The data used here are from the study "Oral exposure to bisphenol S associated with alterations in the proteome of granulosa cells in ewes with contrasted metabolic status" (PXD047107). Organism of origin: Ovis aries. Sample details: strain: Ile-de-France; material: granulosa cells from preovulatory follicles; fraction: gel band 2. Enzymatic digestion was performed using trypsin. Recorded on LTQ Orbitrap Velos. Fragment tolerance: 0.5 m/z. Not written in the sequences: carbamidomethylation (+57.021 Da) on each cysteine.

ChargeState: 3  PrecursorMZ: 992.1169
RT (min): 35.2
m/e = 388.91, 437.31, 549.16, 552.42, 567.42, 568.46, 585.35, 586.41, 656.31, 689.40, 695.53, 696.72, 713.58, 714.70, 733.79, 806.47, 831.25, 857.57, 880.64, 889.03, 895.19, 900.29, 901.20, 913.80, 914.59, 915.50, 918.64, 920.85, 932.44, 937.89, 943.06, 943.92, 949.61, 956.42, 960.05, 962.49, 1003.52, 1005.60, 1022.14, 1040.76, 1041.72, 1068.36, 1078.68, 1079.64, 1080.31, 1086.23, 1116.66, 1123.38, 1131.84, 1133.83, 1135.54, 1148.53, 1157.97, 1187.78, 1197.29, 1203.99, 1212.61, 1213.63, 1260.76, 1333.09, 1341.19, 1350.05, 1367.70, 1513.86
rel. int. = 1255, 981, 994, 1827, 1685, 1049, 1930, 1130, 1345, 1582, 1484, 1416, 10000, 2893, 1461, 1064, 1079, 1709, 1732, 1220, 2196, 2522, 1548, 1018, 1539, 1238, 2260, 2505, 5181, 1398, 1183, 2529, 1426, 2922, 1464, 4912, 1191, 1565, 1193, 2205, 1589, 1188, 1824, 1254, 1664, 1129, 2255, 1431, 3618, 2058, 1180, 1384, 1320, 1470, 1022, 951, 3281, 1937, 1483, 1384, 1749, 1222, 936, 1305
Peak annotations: 585.35 [y_5]; 713.58 [y_6 +K]; 1148.53 [y_9 +CCD]; 1022.14 [y_17++]; 437.31 [b_3 +YIC]; 552.42 [b_4 +D]; 689.40 [b_5 +H]; 932.44 [b_7 +QD]; 1003.52 [b_8 +A]; 1116.66 [b_9 +L]; 1131.84 [b_18++]; 567.42 [y_5-H2O]; 695.53 [y_6-H2O]; 1350.05 [y_22++ or b_22++]; 714.70 [y_6 isotope]
Interpretation: YICDHQDALSSKLKECCDKPVLEK plus a calcium ion in place of two protons (+37.947 Da), site not determined (0.90)
Observed mass: 2973.329 Da